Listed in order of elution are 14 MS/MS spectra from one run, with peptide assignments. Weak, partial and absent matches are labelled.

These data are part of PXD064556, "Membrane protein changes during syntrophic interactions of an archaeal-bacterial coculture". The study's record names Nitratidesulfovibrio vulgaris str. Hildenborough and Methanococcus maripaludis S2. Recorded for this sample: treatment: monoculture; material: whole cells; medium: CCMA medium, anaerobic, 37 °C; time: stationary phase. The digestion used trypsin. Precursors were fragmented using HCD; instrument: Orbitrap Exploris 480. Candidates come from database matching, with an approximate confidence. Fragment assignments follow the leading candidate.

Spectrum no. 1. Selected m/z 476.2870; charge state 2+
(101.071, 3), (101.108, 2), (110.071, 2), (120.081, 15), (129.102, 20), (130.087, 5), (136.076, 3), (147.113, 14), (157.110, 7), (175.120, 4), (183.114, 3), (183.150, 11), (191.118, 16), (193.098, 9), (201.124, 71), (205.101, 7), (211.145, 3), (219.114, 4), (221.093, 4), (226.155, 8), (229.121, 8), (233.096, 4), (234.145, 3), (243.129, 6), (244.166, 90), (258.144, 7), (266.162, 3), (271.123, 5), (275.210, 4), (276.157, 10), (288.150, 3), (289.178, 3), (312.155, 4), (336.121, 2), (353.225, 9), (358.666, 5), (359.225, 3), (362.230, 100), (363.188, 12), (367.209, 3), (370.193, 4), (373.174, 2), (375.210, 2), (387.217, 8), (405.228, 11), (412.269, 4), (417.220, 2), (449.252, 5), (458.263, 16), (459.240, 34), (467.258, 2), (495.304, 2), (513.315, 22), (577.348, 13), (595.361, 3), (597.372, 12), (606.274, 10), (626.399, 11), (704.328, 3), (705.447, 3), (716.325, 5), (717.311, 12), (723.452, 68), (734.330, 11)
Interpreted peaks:
- 147.11: y1
- 275.21: y2
- 412.27: y3
- 513.32: y4
- 626.40: y5
- 723.45: y6
- 362.23: y6++
- 229.12: b2
- 129.10: y1-H2O
- 130.09: y1-NH3
- 495.30: y4-H2O
- 705.45: y6-H2O
- 353.23: y6-H2O++
- 201.12: a2
- 183.15: IP-CO internal
- 211.15: IP internal
- 266.16: HK internal
- 367.21: THK internal
- 449.25: PITH internal
- 577.35: PITHK internal
- 101.11: immonium K
- 110.07: immonium H
Putative peptide: DIPITHKK (very high)

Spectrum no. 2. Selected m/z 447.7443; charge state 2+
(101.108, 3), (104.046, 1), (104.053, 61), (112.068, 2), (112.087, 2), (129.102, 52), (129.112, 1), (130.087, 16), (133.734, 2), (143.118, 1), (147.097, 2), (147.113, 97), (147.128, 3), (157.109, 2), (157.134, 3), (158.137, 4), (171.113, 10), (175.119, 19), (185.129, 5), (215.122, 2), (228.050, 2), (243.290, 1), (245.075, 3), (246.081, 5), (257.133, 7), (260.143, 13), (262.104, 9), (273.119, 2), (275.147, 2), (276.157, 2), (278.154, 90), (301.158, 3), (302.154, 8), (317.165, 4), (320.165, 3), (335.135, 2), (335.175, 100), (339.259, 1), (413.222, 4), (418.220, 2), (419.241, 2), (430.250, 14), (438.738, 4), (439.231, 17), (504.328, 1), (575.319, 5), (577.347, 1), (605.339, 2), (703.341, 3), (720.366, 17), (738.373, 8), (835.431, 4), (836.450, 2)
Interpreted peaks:
- 175.12: y1
- 575.32: y5
- 738.37: y6
- 419.24: b3
- 605.34: b5
- 720.37: b6
- 157.11: y1-H2O
- 273.12: y2-NH3
- 703.34: b6-NH3
- 129.11: a1
- 577.35: a5
- 438.74: parent-H2O++
- 439.23: parent-NH3++
- 112.09: immonium R-NH3
Putative peptide: RYVSVDR (high)

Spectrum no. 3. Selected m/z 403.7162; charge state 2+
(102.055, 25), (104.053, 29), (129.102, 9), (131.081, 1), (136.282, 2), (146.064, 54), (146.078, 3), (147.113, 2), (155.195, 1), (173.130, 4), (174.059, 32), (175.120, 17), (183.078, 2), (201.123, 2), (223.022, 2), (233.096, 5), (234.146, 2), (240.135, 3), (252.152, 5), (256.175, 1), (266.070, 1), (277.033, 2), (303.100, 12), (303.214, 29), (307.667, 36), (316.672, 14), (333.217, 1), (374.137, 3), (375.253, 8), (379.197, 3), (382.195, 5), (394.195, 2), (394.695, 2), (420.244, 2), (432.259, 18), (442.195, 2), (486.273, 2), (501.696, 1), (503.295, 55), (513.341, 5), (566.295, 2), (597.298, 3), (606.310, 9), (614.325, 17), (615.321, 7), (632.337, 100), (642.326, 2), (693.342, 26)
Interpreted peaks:
- 147.11: y1
- 234.15: y2
- 333.22: y3
- 420.24: y4
- 606.31: y6
- 693.34: y7
- 201.12: b2
- 129.10: y1-H2O
- 173.13: a2
Putative peptide: ISADSVSK (high)

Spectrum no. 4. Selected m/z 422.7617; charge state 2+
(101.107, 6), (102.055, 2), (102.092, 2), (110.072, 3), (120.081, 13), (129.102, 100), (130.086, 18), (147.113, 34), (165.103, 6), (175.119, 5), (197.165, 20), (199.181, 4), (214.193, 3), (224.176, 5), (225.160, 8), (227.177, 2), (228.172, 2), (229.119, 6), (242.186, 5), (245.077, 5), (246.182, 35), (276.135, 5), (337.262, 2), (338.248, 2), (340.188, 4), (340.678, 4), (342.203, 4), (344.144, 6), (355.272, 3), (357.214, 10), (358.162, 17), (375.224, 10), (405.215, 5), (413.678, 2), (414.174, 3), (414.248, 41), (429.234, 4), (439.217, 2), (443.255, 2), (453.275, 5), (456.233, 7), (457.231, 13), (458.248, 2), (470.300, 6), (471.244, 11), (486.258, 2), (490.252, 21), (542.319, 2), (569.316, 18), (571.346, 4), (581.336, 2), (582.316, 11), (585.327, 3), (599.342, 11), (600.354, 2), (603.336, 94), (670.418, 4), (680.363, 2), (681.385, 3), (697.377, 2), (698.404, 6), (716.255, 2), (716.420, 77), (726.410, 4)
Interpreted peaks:
- 147.11: y1
- 246.18: y2
- 375.22: y3
- 490.25: y4
- 603.34: y5
- 716.42: y6
- 242.19: b2
- 355.27: b3
- 470.30: b4
- 599.34: b5
- 698.40: b6
- 129.10: y1-H2O
- 130.09: y1-NH3
- 228.17: y2-H2O
- 357.21: y3-H2O
- 585.33: y5-H2O
- 224.18: b2-H2O
- 225.16: b2-NH3
- 337.26: b3-H2O
- 338.25: b3-NH3
- 453.28: b4-NH3
- 581.34: b5-H2O
- 582.32: b5-NH3
- 681.39: b6-NH3
- 101.11: a1
- 214.19: a2
- 571.35: a5
- 670.42: a6
- 414.25: parent-NH3++
- 199.18: II-CO internal
- 227.18: II internal
- 229.12: ID internal
- 245.08: DE internal
- 342.20: IID internal
- 344.14: DEV internal
- 358.16: IDE internal
- 457.23: IDEV internal
- 471.24: IIDE internal
- 102.06: immonium E
Putative peptide: KIIDEVK (low); alternatively KLIDEVK (low)

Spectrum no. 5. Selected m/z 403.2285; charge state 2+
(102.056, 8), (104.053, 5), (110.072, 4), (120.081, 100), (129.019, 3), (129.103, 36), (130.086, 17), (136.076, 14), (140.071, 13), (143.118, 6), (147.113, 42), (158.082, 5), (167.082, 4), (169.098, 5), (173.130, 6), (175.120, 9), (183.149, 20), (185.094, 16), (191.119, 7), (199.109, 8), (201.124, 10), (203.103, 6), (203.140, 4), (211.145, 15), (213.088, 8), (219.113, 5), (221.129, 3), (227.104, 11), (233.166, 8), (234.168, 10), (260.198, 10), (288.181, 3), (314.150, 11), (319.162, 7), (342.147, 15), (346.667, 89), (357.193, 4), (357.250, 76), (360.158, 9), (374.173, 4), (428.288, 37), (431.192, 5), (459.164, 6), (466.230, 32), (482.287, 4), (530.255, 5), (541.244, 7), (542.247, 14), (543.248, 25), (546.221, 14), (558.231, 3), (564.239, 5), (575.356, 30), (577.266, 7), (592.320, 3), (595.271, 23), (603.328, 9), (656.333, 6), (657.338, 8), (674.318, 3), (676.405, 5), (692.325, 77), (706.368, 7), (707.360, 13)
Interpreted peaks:
- 147.11: y1
- 260.20: y2
- 357.25: y3
- 428.29: y4
- 575.36: y5
- 288.18: y5++
- 676.41: y6
- 129.10: y1-H2O
- 130.09: y1-NH3
- 213.09: b2-H2O
- 360.16: b3-H2O
- 431.19: b4-H2O
- 102.06: a1
- 203.10: a2
- 120.08: immonium F
Putative peptide: ETFAPIK (very high)

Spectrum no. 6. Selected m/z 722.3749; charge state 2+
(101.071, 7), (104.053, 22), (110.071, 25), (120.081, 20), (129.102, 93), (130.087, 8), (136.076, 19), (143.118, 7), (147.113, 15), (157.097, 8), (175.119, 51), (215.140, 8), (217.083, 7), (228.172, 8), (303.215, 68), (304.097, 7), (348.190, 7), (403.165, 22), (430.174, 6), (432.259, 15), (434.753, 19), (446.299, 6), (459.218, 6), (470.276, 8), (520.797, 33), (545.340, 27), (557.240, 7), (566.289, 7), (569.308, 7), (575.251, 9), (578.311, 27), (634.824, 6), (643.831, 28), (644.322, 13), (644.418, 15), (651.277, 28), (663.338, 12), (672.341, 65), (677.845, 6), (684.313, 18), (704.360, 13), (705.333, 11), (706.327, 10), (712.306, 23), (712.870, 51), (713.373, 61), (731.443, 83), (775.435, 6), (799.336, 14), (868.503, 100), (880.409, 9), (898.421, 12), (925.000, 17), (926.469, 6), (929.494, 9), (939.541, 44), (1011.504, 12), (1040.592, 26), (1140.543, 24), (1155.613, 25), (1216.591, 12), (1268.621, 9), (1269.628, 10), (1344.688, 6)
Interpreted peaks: none made
Putative peptide: unidentified

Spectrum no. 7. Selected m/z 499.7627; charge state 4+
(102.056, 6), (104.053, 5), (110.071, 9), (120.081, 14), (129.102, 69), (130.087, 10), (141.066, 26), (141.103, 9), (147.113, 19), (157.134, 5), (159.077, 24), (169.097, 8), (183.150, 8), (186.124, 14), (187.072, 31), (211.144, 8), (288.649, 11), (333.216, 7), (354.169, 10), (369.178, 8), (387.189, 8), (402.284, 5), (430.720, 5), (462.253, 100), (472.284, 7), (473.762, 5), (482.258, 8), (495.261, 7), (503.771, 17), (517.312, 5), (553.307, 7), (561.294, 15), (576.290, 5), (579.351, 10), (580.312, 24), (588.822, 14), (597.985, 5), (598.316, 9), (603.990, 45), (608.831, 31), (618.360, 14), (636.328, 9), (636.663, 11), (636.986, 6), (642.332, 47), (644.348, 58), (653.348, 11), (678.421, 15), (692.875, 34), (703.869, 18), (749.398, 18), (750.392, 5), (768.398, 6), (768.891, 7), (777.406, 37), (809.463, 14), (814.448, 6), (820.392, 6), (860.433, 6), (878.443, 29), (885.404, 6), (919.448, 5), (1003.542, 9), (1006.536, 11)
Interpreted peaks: none made
Putative peptide: unidentified
Seems to contain ions of: LPAGGVGHMVFVSVK [z=3] - y1 147.11, b2 211.14, y3 333.22, y5 579.35, y6 678.42, y7 809.46, y9 1003.54

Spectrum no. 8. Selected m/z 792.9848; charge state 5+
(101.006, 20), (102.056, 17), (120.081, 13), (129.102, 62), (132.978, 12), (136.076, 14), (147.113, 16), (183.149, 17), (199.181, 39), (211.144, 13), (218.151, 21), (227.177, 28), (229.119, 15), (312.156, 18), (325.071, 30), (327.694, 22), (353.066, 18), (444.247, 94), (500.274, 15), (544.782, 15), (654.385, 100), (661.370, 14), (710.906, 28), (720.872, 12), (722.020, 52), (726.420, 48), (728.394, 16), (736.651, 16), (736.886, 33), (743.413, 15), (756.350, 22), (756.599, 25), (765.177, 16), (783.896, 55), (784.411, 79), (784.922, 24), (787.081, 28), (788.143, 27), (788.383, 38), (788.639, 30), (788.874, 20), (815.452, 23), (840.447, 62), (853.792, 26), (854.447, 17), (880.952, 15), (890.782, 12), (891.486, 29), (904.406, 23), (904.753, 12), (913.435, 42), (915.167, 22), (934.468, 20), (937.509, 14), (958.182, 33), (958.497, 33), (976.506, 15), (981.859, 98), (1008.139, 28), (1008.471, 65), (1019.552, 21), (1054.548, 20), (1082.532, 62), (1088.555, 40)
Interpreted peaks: none made
Putative peptide: unknown

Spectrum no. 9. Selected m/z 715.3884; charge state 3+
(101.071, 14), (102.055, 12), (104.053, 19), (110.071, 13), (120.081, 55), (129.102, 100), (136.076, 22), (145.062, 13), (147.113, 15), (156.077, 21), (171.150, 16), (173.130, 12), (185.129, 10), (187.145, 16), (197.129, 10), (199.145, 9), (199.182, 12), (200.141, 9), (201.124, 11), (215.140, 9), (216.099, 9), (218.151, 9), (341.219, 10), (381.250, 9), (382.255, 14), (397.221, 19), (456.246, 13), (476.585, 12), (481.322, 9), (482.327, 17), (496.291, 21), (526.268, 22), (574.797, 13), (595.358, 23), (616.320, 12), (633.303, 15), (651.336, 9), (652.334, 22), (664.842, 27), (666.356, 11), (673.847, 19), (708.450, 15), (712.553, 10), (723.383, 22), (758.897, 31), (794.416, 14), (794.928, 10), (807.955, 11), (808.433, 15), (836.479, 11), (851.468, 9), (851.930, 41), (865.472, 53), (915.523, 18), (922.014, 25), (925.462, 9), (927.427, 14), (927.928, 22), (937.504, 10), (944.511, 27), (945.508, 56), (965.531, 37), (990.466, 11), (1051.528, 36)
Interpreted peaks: none made
Putative peptide: none found

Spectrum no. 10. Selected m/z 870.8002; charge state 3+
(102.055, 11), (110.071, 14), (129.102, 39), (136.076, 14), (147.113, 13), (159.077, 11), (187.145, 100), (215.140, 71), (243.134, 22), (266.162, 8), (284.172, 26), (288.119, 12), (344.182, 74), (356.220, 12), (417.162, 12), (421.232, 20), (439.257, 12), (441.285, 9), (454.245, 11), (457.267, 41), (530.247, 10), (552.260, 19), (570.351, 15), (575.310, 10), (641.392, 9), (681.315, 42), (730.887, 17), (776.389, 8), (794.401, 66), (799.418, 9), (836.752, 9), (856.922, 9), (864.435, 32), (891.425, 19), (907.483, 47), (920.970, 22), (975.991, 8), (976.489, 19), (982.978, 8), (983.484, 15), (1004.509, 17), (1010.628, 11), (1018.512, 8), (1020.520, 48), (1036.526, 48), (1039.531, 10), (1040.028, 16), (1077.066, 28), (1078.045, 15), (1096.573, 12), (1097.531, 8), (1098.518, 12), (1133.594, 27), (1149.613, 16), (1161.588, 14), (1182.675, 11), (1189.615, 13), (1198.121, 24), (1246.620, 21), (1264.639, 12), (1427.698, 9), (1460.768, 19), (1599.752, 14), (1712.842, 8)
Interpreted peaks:
- 147.11: y1
- 284.17: y2
- 421.23: y3
- 681.32: y5
- 794.40: y6
- 907.48: y7
- 454.25: y7++
- 1036.53: y8
- 1149.61: y9
- 575.31: y9++
- 1264.64: y10
- 1427.70: y11
- 1599.75: y13
- 1712.84: y14
- 856.92: y14++
- 920.97: y15++
- 1020.52: y17++
- 1077.07: y18++
- 1133.59: y19++
- 1198.12: y20++
- 215.14: b2
- 344.18: b3
- 457.27: b4
- 570.35: b5
- 641.39: b6
- 1010.63: b9
- 1182.68: b11
- 1460.77: b13
- 730.89: b13++
- 129.10: y1-H2O
- 266.16: y2-H2O
- 776.39: y6-H2O
- 1018.51: y8-H2O
- 1246.62: y10-H2O
- 975.99: y16-H2O++
- 976.49: y16-NH3++
- 1189.62: y20-NH3++
- 439.26: b4-H2O
- 187.15: a2
- 243.13: LE internal
- 356.22: LEL internal
- 441.29: LAQK internal
- 102.06: immonium E
- 110.07: immonium H
- 136.08: immonium Y
Putative peptide: TLELLAQKLGDYDIEILEMHHK with an M+1 precursor (high)

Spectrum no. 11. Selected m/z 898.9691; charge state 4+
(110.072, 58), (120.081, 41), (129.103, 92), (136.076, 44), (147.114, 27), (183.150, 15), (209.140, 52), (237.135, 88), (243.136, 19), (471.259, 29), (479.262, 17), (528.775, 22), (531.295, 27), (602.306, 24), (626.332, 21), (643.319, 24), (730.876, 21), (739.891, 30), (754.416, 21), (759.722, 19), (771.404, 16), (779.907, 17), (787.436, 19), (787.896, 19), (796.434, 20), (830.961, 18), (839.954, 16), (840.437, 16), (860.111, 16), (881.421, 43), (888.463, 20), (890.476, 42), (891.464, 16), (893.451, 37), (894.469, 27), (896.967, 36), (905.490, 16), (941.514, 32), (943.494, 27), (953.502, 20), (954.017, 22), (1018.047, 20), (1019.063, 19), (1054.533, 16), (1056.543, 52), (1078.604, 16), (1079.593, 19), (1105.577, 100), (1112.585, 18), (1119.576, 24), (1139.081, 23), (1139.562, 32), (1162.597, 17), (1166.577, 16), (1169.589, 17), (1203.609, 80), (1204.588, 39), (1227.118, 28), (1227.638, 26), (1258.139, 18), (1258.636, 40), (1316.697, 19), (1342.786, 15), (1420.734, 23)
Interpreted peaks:
- 147.11: y1
- 643.32: y5
- 771.40: y6
- 941.51: y8
- 471.26: y8++
- 237.14: b2
- 479.26: b4
- 626.33: b5
- 754.42: b6
- 1078.60: b9
- 739.89: b13++
- 796.43: b14++
- 531.30: b14+++
- 839.95: b15++
- 896.97: b16++
- 953.50: b17++
- 1018.05: b18++
- 1139.08: b20++
- 759.72: b20+++
- 129.10: y1-H2O
- 891.46: y15-H2O++
- 730.88: b13-H2O++
- 787.44: b14-H2O++
- 888.46: b16-NH3++
- 209.14: a2
- 894.47: parent-NH3++++
- 243.14: IE internal
- 110.07: immonium H
- 120.08: immonium F
- 136.08: immonium Y
Putative peptide: HVIEFKPLNPSESISNLENQIFNGLKGFYEK with an M+1 precursor (high)

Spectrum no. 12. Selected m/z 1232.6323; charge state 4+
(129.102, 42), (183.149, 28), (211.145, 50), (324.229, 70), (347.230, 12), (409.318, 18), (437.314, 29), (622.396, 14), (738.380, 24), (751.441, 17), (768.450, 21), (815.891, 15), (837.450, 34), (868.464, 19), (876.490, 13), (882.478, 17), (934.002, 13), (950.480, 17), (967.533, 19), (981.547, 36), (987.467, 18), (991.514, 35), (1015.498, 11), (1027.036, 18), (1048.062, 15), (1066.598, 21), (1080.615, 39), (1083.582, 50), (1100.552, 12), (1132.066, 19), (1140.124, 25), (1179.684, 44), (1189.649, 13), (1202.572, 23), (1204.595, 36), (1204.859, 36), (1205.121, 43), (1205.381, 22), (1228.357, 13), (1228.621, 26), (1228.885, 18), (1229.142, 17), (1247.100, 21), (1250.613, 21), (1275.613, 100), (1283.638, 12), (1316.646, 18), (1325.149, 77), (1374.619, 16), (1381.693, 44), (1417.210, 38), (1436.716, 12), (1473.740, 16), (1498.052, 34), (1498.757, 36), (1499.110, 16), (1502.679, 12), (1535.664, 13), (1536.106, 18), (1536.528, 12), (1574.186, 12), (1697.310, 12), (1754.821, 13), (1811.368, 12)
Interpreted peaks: none made
Putative peptide: no peptide assigned

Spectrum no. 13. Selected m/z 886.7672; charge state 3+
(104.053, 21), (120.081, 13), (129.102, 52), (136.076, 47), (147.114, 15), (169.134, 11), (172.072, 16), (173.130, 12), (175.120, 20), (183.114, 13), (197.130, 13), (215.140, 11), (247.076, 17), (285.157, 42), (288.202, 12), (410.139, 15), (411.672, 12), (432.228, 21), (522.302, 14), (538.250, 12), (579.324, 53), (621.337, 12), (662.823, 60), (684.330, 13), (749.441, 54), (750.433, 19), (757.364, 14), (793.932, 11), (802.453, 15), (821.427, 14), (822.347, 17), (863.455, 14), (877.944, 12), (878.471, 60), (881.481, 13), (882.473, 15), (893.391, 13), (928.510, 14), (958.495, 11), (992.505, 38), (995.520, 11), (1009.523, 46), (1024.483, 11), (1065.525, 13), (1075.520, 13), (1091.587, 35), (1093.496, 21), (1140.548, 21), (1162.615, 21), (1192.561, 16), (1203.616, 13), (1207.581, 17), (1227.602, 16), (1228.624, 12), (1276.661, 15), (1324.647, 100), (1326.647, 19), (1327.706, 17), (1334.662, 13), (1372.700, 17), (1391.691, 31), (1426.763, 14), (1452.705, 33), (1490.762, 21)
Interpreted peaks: none made
Putative peptide: unidentified

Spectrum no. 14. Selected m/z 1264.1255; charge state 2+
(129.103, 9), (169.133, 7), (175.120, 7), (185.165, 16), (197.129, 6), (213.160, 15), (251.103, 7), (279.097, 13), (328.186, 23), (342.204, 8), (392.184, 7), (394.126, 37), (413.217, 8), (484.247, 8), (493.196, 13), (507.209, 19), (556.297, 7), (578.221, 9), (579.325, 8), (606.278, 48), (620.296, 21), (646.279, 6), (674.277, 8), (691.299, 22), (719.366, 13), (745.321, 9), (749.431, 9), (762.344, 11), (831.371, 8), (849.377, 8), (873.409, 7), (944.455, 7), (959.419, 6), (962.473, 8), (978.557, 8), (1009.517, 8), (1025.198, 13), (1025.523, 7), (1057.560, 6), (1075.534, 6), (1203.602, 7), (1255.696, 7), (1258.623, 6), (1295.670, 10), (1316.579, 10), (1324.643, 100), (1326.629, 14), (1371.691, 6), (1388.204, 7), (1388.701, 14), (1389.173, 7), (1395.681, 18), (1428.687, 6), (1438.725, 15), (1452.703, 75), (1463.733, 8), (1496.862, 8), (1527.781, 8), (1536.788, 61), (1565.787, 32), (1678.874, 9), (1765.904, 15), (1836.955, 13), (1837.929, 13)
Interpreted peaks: none made
Putative peptide: no reliable match